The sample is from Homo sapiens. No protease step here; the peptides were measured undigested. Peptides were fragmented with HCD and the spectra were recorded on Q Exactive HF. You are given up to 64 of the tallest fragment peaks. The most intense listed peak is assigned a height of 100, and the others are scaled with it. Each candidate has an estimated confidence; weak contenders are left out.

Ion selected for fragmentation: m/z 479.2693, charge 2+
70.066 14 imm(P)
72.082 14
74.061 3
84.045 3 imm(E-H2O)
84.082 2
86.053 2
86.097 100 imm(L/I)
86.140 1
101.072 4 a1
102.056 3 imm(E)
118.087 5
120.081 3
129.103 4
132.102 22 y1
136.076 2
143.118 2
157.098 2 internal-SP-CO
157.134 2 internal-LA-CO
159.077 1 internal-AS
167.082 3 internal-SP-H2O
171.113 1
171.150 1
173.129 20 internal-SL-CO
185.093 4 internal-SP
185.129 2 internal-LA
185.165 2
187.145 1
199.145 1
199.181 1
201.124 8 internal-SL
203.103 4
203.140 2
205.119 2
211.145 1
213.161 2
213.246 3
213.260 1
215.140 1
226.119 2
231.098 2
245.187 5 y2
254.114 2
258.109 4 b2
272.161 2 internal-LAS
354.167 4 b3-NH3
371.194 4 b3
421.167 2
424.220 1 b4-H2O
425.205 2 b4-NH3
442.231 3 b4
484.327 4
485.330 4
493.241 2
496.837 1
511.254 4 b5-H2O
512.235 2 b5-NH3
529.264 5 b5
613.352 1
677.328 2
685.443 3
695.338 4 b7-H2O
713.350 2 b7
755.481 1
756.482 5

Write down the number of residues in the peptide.
Peptide length = 9 residues.

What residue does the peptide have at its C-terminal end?
L/I, that is, leucine or isoleucine.

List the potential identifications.
QELASPSLL (very high, 99%)

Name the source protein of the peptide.
Eukaryotic translation initiation factor 4 gamma 1 (EIF4G1, Q04637), residues 1267 to 1275.

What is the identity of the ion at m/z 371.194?
The signal at m/z 371.194 corresponds to b3, namely the first 3 residues (QEL), charge 1+.

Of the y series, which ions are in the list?
y1 and y2.